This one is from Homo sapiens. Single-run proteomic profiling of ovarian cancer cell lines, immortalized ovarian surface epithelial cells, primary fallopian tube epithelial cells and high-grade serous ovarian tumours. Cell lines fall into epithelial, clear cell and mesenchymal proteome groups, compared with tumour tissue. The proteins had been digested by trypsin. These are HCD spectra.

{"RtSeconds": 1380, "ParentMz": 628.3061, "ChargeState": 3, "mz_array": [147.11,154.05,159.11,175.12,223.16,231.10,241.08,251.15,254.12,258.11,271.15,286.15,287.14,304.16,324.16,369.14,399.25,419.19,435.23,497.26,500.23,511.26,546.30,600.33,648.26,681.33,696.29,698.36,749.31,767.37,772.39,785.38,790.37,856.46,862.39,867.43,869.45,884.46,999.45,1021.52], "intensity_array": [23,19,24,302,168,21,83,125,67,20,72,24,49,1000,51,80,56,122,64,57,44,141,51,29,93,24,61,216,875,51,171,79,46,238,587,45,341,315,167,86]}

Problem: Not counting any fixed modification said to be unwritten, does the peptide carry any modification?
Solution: The answer is no.

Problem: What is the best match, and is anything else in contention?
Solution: NRKPSDSVHITNDDER [99%]

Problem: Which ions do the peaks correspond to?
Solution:
304.16,y2
749.31,y6
862.39,y7
884.46,b8
175.12,y1
856.46,a8
698.36,b6
223.16,internal HI-CO
999.45,y8
511.26,b9(2+)
251.15,internal HI
419.19,y3
648.26,y5
1021.52,b9
785.38,b7
271.15,b2
254.12,b2-NH3
399.25,b3
767.37,b7-H2O
324.16,internal SVH
287.14,y2-NH3
790.37,b14(2+)
867.43,b8-NH3
500.23,y8(2+)
286.15,y2-H2O
681.33,b6-NH3

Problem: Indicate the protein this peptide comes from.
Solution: Structural maintenance of chromosomes flexible hinge domain-containing protein 1 (SMCHD1, A6NHR9), residues 289 to 304.